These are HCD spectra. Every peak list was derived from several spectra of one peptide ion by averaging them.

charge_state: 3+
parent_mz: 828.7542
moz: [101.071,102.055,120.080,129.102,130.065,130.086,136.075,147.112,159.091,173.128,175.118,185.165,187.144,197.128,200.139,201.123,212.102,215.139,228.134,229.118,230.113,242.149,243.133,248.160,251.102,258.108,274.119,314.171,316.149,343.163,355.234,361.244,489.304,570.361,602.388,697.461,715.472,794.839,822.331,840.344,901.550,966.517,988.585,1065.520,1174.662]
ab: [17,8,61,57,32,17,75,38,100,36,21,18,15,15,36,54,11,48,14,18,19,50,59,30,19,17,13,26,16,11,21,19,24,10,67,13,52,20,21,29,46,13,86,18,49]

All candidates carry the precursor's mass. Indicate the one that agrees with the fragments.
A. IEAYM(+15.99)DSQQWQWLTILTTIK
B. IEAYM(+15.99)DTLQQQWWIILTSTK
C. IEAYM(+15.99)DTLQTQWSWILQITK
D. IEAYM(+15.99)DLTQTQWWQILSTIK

IEAYM(+15.99)DTLQTQWSWILQITK, option C. Ion types: b and y; matched: 4 for A, 5 for B, 12 for C and 6 for D.

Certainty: 99%
Fragment annotation: immonium Q (101.071), immonium E (102.055), y1-H2O (129.102), y1-NH3 (130.086), immonium Y (136.075), y1 (147.112), immonium W (159.091), int(QT-H2O) (212.102), a2 (215.139), int(QT) (230.113), int(LQ) (242.149), b2 (243.133), y2 (248.160), int(WS) (274.119), b3 (314.171), int(ILQ) (355.234), y3 (361.244), y4 (489.304), y5 (602.388), y6-H2O (697.461), y6 (715.472), b7-H2O (822.331), b7 (840.344), y7 (901.550), y8 (988.585), y9 (1174.662)